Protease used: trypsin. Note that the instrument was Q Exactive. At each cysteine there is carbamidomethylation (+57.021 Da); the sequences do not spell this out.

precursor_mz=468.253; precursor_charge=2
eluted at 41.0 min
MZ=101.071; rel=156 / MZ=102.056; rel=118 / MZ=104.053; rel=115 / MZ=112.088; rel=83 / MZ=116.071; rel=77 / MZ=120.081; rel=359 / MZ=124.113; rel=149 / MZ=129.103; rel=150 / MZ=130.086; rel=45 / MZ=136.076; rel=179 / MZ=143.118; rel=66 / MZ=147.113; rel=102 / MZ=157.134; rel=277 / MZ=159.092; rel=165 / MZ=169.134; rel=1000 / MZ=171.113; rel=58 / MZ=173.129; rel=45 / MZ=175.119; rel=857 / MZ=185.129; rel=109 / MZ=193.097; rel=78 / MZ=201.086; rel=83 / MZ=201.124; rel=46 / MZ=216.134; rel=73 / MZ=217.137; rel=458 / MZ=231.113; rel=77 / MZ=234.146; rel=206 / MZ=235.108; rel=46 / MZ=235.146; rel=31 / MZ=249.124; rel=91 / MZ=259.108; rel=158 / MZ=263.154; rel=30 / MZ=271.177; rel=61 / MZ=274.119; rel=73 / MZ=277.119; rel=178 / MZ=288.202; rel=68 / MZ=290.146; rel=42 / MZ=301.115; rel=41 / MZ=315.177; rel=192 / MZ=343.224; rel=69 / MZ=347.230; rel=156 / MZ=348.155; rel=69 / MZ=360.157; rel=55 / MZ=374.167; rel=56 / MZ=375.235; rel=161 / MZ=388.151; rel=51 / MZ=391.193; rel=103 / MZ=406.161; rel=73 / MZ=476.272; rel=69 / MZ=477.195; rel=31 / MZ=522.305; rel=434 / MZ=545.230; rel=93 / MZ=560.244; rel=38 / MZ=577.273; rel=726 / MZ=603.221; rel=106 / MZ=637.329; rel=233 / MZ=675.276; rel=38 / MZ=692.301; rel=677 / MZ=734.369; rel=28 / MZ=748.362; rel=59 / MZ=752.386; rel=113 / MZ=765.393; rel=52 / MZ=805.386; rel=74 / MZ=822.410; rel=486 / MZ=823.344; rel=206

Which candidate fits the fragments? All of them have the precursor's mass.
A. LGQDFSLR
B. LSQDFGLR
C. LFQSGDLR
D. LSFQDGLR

The answer is LGQDFSLR, option A. Count the b and y ions that match: 8 for A, 4 for B, 3 for C and 4 for D.

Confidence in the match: almost certain, 99%
Labelled peaks:
175.119 → y1
288.202 → y2
375.235 → y3
522.305 → y4
637.329 → y5
765.393 → y6
822.410 → y7
171.113 → b2
748.362 → y6-17
805.386 → y7-17
143.118 → a2
271.177 → a3
301.115 → GQD internal
101.071 → immonium Q
112.088 → immonium R-17
120.081 → immonium F
Looks chimeric with: IMDWTDR (2+), giving y2 290.146, b3 360.157, y3 391.193, y4 577.273, y5 692.301, y6 823.344